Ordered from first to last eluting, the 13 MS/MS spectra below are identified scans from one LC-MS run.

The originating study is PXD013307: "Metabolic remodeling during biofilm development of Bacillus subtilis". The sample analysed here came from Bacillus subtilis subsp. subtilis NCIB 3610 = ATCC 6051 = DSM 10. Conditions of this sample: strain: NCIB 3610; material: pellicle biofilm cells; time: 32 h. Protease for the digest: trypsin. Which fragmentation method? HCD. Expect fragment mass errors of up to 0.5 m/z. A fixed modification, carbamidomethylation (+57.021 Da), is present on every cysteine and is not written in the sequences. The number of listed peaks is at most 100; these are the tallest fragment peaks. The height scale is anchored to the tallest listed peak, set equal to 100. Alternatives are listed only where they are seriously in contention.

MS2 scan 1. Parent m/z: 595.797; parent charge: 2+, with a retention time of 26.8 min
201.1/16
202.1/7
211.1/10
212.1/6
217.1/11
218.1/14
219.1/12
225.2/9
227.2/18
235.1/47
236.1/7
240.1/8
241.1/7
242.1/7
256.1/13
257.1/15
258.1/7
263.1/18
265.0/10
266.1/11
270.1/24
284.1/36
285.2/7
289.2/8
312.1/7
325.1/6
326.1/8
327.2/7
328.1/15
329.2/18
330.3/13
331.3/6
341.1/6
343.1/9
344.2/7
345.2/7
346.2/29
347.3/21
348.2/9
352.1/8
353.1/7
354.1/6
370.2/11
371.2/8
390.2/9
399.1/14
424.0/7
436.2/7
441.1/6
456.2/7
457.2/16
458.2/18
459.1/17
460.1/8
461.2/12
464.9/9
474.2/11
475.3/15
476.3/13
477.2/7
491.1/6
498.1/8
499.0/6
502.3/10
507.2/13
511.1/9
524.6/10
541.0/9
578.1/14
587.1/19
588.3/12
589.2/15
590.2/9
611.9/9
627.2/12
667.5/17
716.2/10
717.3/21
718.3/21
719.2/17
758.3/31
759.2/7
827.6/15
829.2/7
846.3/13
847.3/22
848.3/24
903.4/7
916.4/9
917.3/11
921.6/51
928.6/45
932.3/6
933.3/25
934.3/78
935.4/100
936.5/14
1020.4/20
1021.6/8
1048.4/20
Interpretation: AVVYMEVDHK (90%)
Order not fixed by the main ion series: A1-V2, H9-K10
Annotation: 242.1 [a3], 266.1 [y2-H2O], 270.1 [b3], 284.1 [y2], 399.1 [y3], 461.2 [y7^2], 498.1 [y4], 627.2 [y5], 758.3 [y6], 759.2 [y6 isotope], 903.4 [y7-H2O], 1020.4 [y8], 1021.6 [y8 isotope]

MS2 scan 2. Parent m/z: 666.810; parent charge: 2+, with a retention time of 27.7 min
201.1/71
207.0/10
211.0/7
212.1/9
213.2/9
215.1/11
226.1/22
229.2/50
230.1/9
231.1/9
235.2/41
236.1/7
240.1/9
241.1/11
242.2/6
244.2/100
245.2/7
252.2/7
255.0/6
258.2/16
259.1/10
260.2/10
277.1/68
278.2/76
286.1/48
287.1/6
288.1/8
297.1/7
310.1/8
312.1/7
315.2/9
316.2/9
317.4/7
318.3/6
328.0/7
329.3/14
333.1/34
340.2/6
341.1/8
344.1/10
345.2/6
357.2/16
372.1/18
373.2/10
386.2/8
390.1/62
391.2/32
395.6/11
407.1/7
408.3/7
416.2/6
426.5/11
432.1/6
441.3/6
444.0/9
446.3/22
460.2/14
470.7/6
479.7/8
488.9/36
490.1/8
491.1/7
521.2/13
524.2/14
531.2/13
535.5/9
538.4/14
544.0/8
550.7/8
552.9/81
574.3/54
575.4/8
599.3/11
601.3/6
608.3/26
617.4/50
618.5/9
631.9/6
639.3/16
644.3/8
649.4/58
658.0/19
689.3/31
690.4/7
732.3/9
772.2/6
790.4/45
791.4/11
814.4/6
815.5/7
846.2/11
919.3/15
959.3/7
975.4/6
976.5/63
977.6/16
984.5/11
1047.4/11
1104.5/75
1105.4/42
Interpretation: GNGEENDM[Oxidation]LIPK (99%)
Order not fixed by the main ion series: G1-G3, E4-N6, M8-L9, P11-K12
Annotation: 201.1 [a3], 212.1 [b3-NH3], 226.1 [y2-H2O], 229.2 [b3], 244.2 [y2], 340.2 [b4-H2O], 341.1 [b4-NH3], 357.2 [y3], 552.9 [y9^2], 599.3 [y5-H2O], 601.3 [b6], 617.4 [y5], 618.5 [y5 isotope], 658.0 [prec-H2O^2], 959.3 [b9-NH3], 976.5 [b9], 977.6 [b9 isotope], 1104.5 [y9], 1105.4 [y9 isotope]

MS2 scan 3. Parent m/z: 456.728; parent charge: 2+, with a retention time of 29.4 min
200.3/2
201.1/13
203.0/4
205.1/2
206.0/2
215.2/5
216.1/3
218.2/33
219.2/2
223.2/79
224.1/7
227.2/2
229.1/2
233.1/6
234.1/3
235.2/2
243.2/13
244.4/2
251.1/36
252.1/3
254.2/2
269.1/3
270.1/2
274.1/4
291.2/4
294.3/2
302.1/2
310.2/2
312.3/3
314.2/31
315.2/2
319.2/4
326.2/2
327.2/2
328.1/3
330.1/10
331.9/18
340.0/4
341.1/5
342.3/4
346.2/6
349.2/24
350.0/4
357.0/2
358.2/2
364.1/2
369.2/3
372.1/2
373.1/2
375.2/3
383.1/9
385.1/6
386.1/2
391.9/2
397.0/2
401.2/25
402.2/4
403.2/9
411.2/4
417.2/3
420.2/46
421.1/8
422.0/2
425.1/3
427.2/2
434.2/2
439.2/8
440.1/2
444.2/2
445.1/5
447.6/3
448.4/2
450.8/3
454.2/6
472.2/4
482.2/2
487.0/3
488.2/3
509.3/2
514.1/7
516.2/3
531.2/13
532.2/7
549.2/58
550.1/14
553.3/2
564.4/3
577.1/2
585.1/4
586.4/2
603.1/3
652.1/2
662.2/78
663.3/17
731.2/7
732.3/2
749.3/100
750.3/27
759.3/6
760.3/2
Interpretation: YSIEAMAK (99%)
Order not fixed by the main ion series: A7-K8
Annotation: 201.1 [y2-NH3], 218.2 [y2], 223.2 [a2], 233.1 [b2-H2O], 251.1 [b2], 331.9 [y6^2], 346.2 [b3-H2O], 349.2 [y3], 350.0 [y3 isotope], 364.1 [b3], 403.2 [y4-NH3], 420.2 [y4], 421.1 [y4 isotope], 531.2 [y5-H2O], 549.2 [y5], 550.1 [y5 isotope], 662.2 [y6], 663.3 [y6 isotope], 749.3 [y7], 750.3 [y7 isotope]

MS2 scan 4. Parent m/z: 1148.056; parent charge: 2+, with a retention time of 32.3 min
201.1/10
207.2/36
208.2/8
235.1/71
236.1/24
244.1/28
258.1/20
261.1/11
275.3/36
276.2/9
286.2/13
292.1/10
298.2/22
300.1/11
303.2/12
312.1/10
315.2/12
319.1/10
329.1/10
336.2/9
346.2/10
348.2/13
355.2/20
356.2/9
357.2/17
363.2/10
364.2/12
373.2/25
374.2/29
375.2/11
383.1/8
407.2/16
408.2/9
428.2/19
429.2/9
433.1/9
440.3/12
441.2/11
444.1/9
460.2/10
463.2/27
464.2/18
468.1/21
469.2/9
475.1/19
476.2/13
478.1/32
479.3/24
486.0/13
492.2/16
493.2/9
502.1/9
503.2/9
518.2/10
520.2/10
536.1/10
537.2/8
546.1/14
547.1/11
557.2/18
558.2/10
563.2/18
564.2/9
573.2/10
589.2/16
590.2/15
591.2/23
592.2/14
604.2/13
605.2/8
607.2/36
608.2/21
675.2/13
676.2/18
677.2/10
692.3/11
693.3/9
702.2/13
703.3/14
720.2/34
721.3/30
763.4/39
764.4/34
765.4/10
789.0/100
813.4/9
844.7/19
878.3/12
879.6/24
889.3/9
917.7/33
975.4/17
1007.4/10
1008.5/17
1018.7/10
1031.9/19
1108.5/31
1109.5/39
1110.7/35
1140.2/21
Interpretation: YALDGAEPAEGITEDSSNTVKK (99%)
Order not fixed by the main ion series: Y1-A2, P8-I12, N18-T19
Annotation: 207.2 [a2], 235.1 [b2], 258.1 [y2-NH3], 275.3 [y2], 348.2 [b3], 357.2 [y3-NH3], 374.2 [y3], 463.2 [b4], 492.2 [a5], 502.1 [b5-H2O], 520.2 [b5], 573.2 [b6-H2O], 589.2 [y5], 591.2 [b6], 676.2 [y6], 677.2 [y6 isotope], 692.3 [a7], 702.2 [b7-H2O], 720.2 [b7], 763.4 [y7], 878.3 [y8], 1007.4 [y9], 1108.5 [y10]

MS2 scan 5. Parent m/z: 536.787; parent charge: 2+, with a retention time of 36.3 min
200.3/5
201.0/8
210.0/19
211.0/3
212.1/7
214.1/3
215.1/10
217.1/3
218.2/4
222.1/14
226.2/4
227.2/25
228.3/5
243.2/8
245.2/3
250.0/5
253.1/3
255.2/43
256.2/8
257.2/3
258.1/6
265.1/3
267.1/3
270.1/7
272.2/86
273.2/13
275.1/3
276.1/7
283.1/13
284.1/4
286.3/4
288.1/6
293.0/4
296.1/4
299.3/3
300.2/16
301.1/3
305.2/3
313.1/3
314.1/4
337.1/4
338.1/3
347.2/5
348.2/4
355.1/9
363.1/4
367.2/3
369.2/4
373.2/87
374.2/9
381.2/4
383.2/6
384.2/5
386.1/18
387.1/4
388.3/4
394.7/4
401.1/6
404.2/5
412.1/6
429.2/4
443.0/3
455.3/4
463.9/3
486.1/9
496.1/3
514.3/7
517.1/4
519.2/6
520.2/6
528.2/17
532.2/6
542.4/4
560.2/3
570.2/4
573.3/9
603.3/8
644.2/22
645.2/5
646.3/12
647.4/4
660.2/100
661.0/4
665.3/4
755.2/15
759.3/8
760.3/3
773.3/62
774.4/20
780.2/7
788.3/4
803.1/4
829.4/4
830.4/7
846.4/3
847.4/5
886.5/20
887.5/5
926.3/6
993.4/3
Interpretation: WIEASLPEK (99%)
Order not fixed by the main ion series: E8-K9
Annotation: 258.1 [y2-H2O], 272.2 [a2], 276.1 [y2], 283.1 [b2-NH3], 300.2 [b2], 355.1 [y3-H2O], 373.2 [y3], 374.2 [y3 isotope], 429.2 [b3], 486.1 [y4], 573.3 [y5], 644.2 [y6], 645.2 [y6 isotope], 773.3 [y7], 774.4 [y7 isotope], 886.5 [y8], 887.5 [y8 isotope]

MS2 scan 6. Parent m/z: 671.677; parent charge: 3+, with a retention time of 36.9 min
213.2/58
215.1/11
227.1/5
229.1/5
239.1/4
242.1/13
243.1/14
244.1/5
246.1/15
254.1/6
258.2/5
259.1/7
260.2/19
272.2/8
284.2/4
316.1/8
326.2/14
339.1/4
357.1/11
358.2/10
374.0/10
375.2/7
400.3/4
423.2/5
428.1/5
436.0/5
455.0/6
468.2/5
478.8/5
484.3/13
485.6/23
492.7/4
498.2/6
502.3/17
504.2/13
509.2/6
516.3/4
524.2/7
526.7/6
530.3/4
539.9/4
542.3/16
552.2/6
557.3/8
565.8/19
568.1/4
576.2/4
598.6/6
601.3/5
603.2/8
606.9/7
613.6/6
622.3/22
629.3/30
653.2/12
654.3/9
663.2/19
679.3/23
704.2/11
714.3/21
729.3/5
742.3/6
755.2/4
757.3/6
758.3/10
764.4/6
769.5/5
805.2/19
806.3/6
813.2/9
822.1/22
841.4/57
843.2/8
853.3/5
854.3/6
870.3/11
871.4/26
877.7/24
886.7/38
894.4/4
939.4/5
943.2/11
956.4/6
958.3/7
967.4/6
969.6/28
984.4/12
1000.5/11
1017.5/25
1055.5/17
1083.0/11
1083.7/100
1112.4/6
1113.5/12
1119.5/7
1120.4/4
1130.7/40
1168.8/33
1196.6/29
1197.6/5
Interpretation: GAIEDAVHTNSLTTVEEVK (99%)
Order not fixed by the main ion series: G1-A2, H8-T9, N10-L12, V18-K19
Annotation: 242.1 [b3], 246.1 [y2], 357.1 [y3-H2O], 468.2 [b5-H2O], 504.2 [y4], 557.3 [b6], 603.2 [y5], 629.3 [y17^3], 679.3 [y12^2], 704.2 [y6], 764.4 [y14^2], 805.2 [y7], 806.3 [y7 isotope], 822.1 [y15^2], 886.7 [y16^2], 894.4 [b9], 943.2 [y17^2], 1119.5 [y10], 1120.4 [y10 isotope]

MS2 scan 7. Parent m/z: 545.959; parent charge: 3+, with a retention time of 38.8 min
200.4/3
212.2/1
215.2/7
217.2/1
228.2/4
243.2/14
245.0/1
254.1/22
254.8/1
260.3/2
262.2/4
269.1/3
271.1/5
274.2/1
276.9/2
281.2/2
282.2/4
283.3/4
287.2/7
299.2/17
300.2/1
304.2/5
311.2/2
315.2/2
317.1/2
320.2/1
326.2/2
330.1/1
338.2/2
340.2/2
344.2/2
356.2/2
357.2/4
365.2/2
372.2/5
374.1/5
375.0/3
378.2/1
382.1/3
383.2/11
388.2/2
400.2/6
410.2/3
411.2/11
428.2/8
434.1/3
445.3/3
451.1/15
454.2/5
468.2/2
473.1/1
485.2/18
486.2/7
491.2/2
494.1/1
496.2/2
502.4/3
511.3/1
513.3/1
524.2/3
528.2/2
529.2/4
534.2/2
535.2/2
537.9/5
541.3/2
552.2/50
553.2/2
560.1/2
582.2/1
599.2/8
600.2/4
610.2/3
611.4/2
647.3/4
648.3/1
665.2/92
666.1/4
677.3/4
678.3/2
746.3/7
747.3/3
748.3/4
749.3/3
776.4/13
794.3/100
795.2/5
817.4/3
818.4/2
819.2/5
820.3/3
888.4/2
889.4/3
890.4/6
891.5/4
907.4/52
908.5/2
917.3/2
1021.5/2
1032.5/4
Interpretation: KTNFSVAAAFNPNVR (90%)
Order not fixed by the main ion series: K1-V6, P12-R15
Annotation: 243.2 [y4^2], 410.2 [b8^2], 485.2 [y4], 486.2 [y4 isotope], 599.2 [y5], 600.2 [y5 isotope], 677.3 [b6], 678.3 [b6 isotope], 746.3 [y6], 747.3 [y6 isotope], 748.3 [b7], 749.3 [b7 isotope], 817.4 [y7], 818.4 [y7 isotope], 819.2 [b8], 890.4 [b9], 891.5 [b9 isotope]

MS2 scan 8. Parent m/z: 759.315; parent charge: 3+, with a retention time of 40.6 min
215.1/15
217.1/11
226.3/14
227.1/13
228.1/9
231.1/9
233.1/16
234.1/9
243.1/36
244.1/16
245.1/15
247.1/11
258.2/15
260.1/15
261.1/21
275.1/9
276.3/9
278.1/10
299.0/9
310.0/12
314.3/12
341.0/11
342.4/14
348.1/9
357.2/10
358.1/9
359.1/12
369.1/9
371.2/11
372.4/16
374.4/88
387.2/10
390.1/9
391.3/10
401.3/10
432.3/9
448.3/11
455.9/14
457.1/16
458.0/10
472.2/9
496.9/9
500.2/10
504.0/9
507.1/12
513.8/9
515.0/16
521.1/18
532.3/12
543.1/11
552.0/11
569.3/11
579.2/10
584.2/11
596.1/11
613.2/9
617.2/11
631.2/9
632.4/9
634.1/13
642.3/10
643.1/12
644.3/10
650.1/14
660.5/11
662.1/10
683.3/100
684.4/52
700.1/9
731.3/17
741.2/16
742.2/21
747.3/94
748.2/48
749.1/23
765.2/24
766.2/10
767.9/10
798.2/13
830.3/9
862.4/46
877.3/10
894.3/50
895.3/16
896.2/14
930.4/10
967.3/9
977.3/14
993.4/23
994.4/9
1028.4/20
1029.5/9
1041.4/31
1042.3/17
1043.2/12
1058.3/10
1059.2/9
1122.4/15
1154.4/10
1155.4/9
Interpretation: KM[Oxidation]DENMEFLEMDPEM[Oxidation]AQR (90%); KMDENM[Oxidation]EFLEMDPEM[Oxidation]AQR (5%)
Order not fixed by the main ion series: K1-N5, M6-E7, P13-R18
Annotation (first sequence): 374.4 [y3 or y6^2], 617.2 [b5-NH3], 634.1 [b5], 642.3 [b10^2], 747.3 [y6], 748.2 [y6 isotope], 765.2 [b6 or b12^2], 862.4 [y7], 877.3 [b7-NH3], 894.3 [b7], 895.3 [b7 isotope], 993.4 [y8], 994.4 [y8 isotope], 1041.4 [b8], 1042.3 [b8 isotope], 1122.4 [y9], 1154.4 [b9], 1155.4 [b9 isotope]

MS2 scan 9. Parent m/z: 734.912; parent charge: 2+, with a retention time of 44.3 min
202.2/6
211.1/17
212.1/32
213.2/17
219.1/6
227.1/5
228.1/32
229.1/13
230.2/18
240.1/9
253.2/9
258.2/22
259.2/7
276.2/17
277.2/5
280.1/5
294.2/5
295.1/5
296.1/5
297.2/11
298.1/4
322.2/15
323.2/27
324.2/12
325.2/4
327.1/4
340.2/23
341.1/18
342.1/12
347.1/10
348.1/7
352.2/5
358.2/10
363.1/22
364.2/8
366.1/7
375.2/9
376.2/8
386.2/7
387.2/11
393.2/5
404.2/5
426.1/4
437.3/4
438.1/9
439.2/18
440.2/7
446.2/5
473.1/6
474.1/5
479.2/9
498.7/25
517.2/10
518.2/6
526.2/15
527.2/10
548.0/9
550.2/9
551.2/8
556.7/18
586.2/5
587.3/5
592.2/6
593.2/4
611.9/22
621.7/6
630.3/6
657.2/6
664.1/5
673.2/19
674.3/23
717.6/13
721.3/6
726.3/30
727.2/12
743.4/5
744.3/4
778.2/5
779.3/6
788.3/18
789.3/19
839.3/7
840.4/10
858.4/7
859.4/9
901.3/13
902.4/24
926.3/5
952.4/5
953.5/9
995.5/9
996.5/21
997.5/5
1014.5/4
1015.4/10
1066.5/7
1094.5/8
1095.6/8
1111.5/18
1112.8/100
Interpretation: GVAFVHDILLQEK (99%)
Order not fixed by the main ion series: G1-A3, E12-K13
Annotation: 228.1 [b3], 258.2 [y2-H2O], 276.2 [y2], 347.1 [a4], 375.2 [b4], 386.2 [y3-H2O], 387.2 [y3-NH3], 404.2 [y3], 446.2 [a5], 517.2 [y4], 548.0 [y9^2], 630.3 [y5], 743.4 [y6], 839.3 [b8], 858.4 [y7], 952.4 [b9], 995.5 [y8], 1094.5 [y9]

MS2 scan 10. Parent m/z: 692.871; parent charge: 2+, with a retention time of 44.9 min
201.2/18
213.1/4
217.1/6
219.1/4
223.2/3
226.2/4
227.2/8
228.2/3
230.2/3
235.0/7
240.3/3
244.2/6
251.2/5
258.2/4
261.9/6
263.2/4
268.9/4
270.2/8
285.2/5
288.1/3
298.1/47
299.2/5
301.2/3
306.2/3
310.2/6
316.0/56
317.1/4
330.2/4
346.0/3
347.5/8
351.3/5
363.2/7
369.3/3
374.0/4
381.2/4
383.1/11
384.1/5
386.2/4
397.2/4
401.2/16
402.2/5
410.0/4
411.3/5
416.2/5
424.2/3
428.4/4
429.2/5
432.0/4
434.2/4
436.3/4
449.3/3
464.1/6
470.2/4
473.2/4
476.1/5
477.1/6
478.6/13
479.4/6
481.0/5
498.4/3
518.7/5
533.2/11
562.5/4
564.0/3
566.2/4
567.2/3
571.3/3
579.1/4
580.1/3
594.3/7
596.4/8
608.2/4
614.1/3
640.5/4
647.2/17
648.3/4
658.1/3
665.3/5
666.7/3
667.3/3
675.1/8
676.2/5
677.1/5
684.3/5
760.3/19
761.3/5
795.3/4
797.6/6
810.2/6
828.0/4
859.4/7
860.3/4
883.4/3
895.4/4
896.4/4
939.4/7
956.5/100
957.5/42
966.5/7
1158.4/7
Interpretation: EADIPVINGLTDK (99%)
Order not fixed by the main ion series: E1-A2, G9-L10, T11-K13
Annotation: 201.2 [b2], 288.1 [a3], 298.1 [b3-H2O], 316.0 [b3], 363.2 [y3], 401.2 [a4], 429.2 [b4], 478.6 [y9^2], 533.2 [y5], 647.2 [y6], 648.3 [y6 isotope], 760.3 [y7], 761.3 [y7 isotope], 859.4 [y8], 860.3 [y8 isotope], 956.5 [y9], 957.5 [y9 isotope]

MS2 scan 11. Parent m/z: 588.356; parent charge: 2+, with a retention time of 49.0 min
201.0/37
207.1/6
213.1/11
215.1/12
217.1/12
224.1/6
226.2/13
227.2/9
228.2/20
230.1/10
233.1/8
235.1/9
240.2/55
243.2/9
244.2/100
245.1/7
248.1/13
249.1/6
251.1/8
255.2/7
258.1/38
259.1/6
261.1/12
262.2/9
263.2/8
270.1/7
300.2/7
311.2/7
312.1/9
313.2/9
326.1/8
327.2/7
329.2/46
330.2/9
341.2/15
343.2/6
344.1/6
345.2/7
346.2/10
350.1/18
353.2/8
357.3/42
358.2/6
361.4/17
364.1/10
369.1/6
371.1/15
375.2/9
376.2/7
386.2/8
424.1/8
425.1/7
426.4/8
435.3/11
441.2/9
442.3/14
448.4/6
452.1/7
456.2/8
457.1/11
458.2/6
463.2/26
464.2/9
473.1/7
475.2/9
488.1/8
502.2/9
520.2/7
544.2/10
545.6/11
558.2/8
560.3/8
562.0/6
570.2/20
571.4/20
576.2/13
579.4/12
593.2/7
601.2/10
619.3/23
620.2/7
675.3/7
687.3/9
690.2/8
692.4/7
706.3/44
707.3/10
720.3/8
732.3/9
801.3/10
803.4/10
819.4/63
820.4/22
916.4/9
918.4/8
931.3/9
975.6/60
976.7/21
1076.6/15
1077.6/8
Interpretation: VTGVLSYVIPK (99%)
Order not fixed by the main ion series: P10-K11
Annotation: 201.0 [b2], 230.1 [a3], 240.2 [b3-H2O], 244.2 [y2], 258.1 [b3], 329.2 [a4], 357.3 [y3], 358.2 [y3 isotope], 442.3 [a5], 456.2 [y4], 579.4 [prec-H2O^2], 619.3 [y5], 620.2 [y5 isotope], 692.4 [a7], 706.3 [y6], 707.3 [y6 isotope], 720.3 [b7], 819.4 [y7], 820.4 [y7 isotope], 918.4 [y8], 975.6 [y9], 976.7 [y9 isotope], 1076.6 [y10], 1077.6 [y10 isotope]

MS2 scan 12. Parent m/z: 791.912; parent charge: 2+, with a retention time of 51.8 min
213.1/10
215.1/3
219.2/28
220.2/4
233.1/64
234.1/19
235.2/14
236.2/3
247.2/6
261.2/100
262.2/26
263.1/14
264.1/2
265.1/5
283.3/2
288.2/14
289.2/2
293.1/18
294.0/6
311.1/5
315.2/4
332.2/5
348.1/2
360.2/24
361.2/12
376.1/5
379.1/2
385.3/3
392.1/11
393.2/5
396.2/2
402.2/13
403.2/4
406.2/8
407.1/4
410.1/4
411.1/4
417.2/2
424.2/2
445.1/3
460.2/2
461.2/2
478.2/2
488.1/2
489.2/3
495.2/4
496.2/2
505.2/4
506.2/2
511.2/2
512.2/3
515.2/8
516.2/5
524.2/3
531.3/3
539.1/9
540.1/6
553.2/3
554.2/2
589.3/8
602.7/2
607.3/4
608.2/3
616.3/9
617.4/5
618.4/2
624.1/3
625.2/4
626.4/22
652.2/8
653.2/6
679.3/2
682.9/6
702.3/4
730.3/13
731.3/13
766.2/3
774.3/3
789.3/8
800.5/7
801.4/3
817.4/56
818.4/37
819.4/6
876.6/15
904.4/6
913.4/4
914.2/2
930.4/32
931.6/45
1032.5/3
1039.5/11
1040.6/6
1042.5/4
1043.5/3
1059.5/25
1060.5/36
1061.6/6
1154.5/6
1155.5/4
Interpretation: AFLPDYSSITAEIR (90%)
Order not fixed by the main ion series: A1-F2, T10-A11, I13-R14
Annotation: 219.2 [b2], 288.2 [y2], 332.2 [b3], 417.2 [y3], 589.3 [y5], 626.4 [y11^2], 679.3 [a6], 702.3 [y6], 876.6 [y8], 1039.5 [y9], 1040.6 [y9 isotope], 1154.5 [y10], 1155.5 [y10 isotope]

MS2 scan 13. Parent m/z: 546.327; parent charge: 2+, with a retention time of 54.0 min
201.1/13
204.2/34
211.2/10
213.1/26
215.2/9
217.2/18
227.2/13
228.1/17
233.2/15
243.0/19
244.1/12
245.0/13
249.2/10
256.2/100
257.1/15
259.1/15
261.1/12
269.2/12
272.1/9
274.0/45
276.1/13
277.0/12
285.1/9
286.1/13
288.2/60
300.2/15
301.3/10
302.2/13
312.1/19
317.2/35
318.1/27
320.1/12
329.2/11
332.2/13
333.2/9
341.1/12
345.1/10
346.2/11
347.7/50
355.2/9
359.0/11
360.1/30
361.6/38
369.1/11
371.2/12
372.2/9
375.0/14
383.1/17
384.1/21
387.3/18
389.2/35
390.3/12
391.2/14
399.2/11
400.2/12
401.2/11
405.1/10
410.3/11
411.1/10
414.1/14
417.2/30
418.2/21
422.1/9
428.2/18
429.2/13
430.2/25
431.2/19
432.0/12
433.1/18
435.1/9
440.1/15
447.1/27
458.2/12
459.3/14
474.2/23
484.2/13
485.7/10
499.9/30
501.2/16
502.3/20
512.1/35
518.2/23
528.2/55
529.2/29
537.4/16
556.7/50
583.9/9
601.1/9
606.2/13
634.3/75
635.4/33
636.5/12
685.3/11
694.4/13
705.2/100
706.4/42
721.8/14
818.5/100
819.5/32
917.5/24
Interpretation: SSVLAGFLLGK (99%)
Order not fixed by the main ion series: G6-F7, G10-K11
Annotation: 204.2 [y2], 274.0 [b3], 317.2 [y3], 369.1 [b4-H2O], 430.2 [y4], 458.2 [b5], 537.4 [prec-H2O^2], 634.3 [y6], 635.4 [y6 isotope], 705.2 [y7], 706.4 [y7 isotope], 818.5 [y8], 819.5 [y8 isotope], 917.5 [y9]